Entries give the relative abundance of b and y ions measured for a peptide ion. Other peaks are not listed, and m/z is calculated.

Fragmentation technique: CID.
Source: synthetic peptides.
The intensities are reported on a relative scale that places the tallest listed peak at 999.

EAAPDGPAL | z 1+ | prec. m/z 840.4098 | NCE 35
[300.192, 20] "y(3)"
[357.213, 40] "y(4)"
[484.204, 20] "b(5)"
[541.225, 40] "b(6)"
[569.293, 999] "y(6)"
[640.330, 210] "y(7)"
[709.315, 100] "b(8)"

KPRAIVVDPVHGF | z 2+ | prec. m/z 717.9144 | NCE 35
[360.167, 170] "y(3)"
[538.335, 90] "b(10)(2+)"
[556.288, 569] "y(5)"
[566.377, 20] "b(5)"
[605.341, 40] "y(11)(2+)"
[606.864, 370] "b(11)(2+)"
[635.375, 240] "b(12)(2+)"
[653.867, 80] "y(12)(2+)"
[665.446, 30] "b(6)"
[671.315, 60] "y(6)"
[764.514, 70] "b(7)"
[770.383, 10] "y(7)"
[869.452, 20] "y(8)"
[879.541, 999] "b(8)"
[1053.573, 10] "y(10)"
[1075.662, 240] "b(10)"

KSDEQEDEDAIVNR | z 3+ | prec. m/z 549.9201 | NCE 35
[251.161, 50] "y(4)(2+)"
[286.679, 20] "y(5)(2+)"
[289.162, 130] "y(2)"
[344.193, 20] "y(6)(2+)"
[388.230, 999] "y(3)"
[416.670, 20] "b(7)(2+)"
[460.204, 30] "b(4)"
[466.228, 20] "y(8)(2+)"
[481.191, 90] "b(8)(2+)"
[501.314, 390] "y(4)"
[530.749, 20] "y(9)(2+)"
[538.704, 140] "b(9)(2+)"
[572.352, 100] "y(5)"
[574.223, 500] "b(10)(2+)"
[588.262, 30] "b(5)"
[630.765, 809] "b(11)(2+)"
[680.299, 160] "b(12)(2+)"
[687.378, 80] "y(6)"
[717.305, 30] "b(6)"
[737.321, 30] "b(13)(2+)"
[816.421, 10] "y(7)"
[832.332, 20] "b(7)"
[961.375, 30] "b(8)"
[1076.401, 30] "b(9)"
[1147.439, 150] "b(10)"

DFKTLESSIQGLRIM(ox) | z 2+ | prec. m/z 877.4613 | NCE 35
[279.137, 30] "y(2)"
[391.198, 40] "b(3)"
[435.238, 300] "y(3)"
[454.722, 20] "b(8)(2+)"
[492.245, 110] "b(4)"
[548.323, 60] "y(4)"
[605.329, 569] "b(5)"
[733.403, 420] "y(6)"
[734.372, 350] "b(6)"
[738.396, 350] "b(13)(2+)"
[746.414, 370] "y(13)(2+)"
[794.938, 270] "b(14)(2+)"
[819.948, 999] "y(14)(2+)"
[821.404, 130] "b(7)"
[846.487, 230] "y(7)"
[908.436, 50] "b(8)"
[933.519, 310] "y(8)"
[1020.551, 689] "y(9)"
[1021.520, 340] "b(9)"
[1149.579, 659] "b(10)"
[1206.600, 40] "b(11)"
[1262.677, 330] "y(11)"
[1319.684, 260] "b(12)"
[1363.725, 390] "y(12)"
[1475.785, 130] "b(13)"

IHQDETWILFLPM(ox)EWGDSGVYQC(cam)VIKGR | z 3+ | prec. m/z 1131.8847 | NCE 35
[360.235, 20] "y(3)"
[379.209, 30] "b(3)"
[430.742, 10] "y(7)(2+)"
[473.319, 70] "y(4)"
[494.236, 40] "b(4)"
[568.790, 20] "b(9)(2+)"
[572.388, 50] "y(5)"
[590.319, 10] "y(10)(2+)"
[623.278, 50] "b(5)"
[633.835, 200] "y(11)(2+)"
[642.325, 50] "b(10)(2+)"
[691.348, 20] "y(12)(2+)"
[719.859, 20] "y(13)(2+)"
[724.326, 70] "b(6)"
[732.419, 80] "y(6)"
[747.393, 10] "b(12)(2+)"
[812.899, 70] "y(14)(2+)"
[820.911, 50] "b(13)(2+)"
[860.477, 50] "y(7)"
[877.420, 50] "y(15)(2+)"
[885.432, 30] "b(14)(2+)"
[910.405, 120] "b(7)"
[950.938, 30] "y(16)(2+)"
[978.472, 10] "b(15)(2+)"
[999.464, 999] "y(17)(2+)"
[1006.982, 140] "b(16)(2+)"
[1023.540, 340] "y(8)"
[1056.006, 360] "y(18)(2+)"
[1064.496, 50] "b(17)(2+)"
[1108.012, 110] "b(18)(2+)"
[1122.609, 70] "y(9)"
[1136.573, 40] "b(9)"
[1179.630, 40] "y(10)"
[1186.082, 400] "y(20)(2+)"
[1242.624, 350] "y(21)(2+)"
[1266.662, 200] "y(11)"
[1267.589, 210] "b(21)(2+)"
[1283.642, 330] "b(10)"
[1331.618, 40] "b(22)(2+)"
[1335.664, 170] "y(22)(2+)"
[1381.689, 30] "y(12)"
[1386.188, 80] "y(23)(2+)"
[1396.726, 360] "b(11)"
[1411.633, 50] "b(23)(2+)"
[1438.711, 130] "y(13)"
[1450.709, 140] "y(24)(2+)"
[1461.167, 30] "b(24)(2+)"
[1508.223, 330] "y(25)(2+)"
[1517.709, 20] "b(25)(2+)"
[1572.252, 659] "y(26)(2+)"
[1581.757, 40] "b(26)(2+)"
[1610.268, 50] "b(27)(2+)"
[1624.790, 30] "y(14)"
[1769.857, 20] "b(14)"
[1955.936, 20] "b(15)"
[1997.921, 40] "y(17)"

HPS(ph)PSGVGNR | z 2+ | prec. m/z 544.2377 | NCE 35
[235.119, 919] "b(2)"
[289.162, 10] "y(2)"
[343.683, 10] "y(7)(2+)"
[346.183, 80] "y(3)"
[402.117, 60] "b(3)"
[427.182, 190] "y(8)(2+)"
[445.252, 30] "y(4)"
[457.182, 10] "b(9)(2+)"
[475.708, 999] "y(9)(2+)"
[499.170, 30] "b(4)"
[502.273, 130] "y(5)"
[586.202, 10] "b(5)"
[589.305, 90] "y(6)"
[686.358, 679] "y(7)"
[742.292, 40] "b(7)"
[799.313, 10] "b(8)"
[853.356, 460] "y(8)"
[913.356, 20] "b(9)"
[950.409, 60] "y(9)"

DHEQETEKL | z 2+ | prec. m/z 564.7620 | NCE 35
[245.647, 30] "y(4)(2+)"
[253.093, 400] "b(2)"
[260.197, 190] "y(2)"
[320.122, 20] "b(5)(2+)"
[370.646, 90] "b(6)(2+)"
[382.136, 240] "b(3)"
[389.239, 120] "y(3)"
[435.167, 130] "b(7)(2+)"
[490.287, 599] "y(4)"
[499.215, 500] "b(8)(2+)"
[507.249, 999] "y(8)(2+)"
[510.194, 100] "b(4)"
[619.330, 110] "y(5)"
[639.237, 270] "b(5)"
[740.285, 140] "b(6)"
[747.388, 180] "y(6)"
[869.327, 849] "b(7)"
[876.431, 639] "y(7)"
[997.422, 70] "b(8)"

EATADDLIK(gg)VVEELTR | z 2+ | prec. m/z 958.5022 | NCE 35
[276.167, 30] "y(2)"
[302.135, 20] "b(3)"
[389.251, 110] "y(3)"
[488.199, 30] "b(5)"
[518.293, 260] "y(4)"
[544.309, 20] "y(8)(2+)"
[585.804, 40] "b(10)(2+)"
[600.851, 30] "y(9)(2+)"
[603.226, 30] "b(6)"
[647.336, 559] "y(5)"
[657.393, 40] "y(10)(2+)"
[699.859, 20] "b(12)(2+)"
[714.906, 50] "y(11)(2+)"
[716.310, 90] "b(7)"
[746.404, 699] "y(6)"
[772.420, 50] "y(12)(2+)"
[807.938, 70] "y(13)(2+)"
[829.394, 130] "b(8)"
[845.473, 739] "y(7)"
[858.462, 130] "y(14)(2+)"
[871.446, 30] "b(15)(2+)"
[893.981, 40] "y(15)(2+)"
[1071.532, 110] "b(9)"
[1087.611, 999] "y(8)"
[1170.600, 90] "b(10)"
[1200.695, 380] "y(9)"
[1269.668, 120] "b(11)"
[1313.779, 180] "y(10)"
[1398.711, 70] "b(12)"
[1428.806, 140] "y(11)"
[1527.754, 40] "b(13)"
[1543.833, 90] "y(12)"
[1614.870, 20] "y(13)"
[1640.838, 50] "b(14)"
[1741.885, 40] "b(15)"